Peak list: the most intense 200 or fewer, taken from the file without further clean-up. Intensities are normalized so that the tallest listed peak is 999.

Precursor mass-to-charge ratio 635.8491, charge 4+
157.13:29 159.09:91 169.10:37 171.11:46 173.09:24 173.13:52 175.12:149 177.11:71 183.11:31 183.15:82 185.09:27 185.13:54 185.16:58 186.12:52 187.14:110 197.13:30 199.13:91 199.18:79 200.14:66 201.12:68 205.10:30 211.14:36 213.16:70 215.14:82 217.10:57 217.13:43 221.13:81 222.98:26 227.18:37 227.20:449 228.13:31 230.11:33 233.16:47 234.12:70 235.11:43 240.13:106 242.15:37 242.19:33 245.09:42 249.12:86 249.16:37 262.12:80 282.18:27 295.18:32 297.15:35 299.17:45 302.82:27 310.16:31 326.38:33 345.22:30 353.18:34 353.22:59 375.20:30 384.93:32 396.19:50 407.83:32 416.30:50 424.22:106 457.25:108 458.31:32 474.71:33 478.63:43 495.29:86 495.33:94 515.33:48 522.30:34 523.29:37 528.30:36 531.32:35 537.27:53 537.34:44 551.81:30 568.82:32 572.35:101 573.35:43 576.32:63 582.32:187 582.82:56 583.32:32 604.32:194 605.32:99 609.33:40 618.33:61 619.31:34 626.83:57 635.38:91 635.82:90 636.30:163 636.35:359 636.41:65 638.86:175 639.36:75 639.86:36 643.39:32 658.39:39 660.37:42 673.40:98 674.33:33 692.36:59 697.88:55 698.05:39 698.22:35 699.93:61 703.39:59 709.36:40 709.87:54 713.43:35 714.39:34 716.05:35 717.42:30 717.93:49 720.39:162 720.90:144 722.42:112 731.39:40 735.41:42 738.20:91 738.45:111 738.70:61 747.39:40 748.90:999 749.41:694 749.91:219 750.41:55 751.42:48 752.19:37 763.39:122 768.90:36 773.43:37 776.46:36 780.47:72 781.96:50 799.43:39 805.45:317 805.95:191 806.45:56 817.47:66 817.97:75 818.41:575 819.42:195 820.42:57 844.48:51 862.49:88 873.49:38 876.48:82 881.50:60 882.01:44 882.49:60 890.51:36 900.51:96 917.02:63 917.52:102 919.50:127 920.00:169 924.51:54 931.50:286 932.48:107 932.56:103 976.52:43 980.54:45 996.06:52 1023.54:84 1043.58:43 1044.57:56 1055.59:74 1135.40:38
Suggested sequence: RTAQFVDLLGYLTLSTRSITER (90%)
Modified residues: none
Calculated monoisotopic mass: 2539.3758 Da
Mass error: -3.4 ppm
Explained intensity: 42%
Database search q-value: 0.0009
Protein: Protein purity of essence (poe, Q9VLT5)
Order not fixed by the main ion series: R1-Q4, T13-E21
Assignments:
y1	175.12
y10++	582.32
y11++	638.86
y12++	720.39
y13++	748.90
y14++	805.45
y16++	919.50
b4	457.25
b5	604.32
b6	703.39
b7	818.41
b8	931.50
b9	1044.57
y8-NH3	932.48
y9-NH3++	523.29
b13-NH3++	731.39
a5	576.32
internal-QFV	375.20
y10++ 13C	582.82
y10++ 13C2	583.32
b5 13C	605.32
y11++ 13C	639.36
y11++ 13C2	639.86
y12++ 13C	720.90
y13++ 13C	749.41
y13++ 13C2	749.91
y13++ 13C3	750.41
y14++ 13C	805.95
y14++ 13C2	806.45
b7 13C	819.42
b7 13C2	820.42
y16++ 13C	920.00

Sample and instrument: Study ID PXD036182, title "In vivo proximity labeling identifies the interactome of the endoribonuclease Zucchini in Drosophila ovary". Material from Drosophila melanogaster was analysed. Recorded for this sample: material: ovary; genotype: transgenic Zucchini-TurboID; treatment: bait: Zucchini-TurboID; extract: streptavidin-enriched biotinylated peptides. Enzyme used for proteolysis: trypsin. The fragmentation method was HCD, and the measurements were made on Orbitrap Eclipse.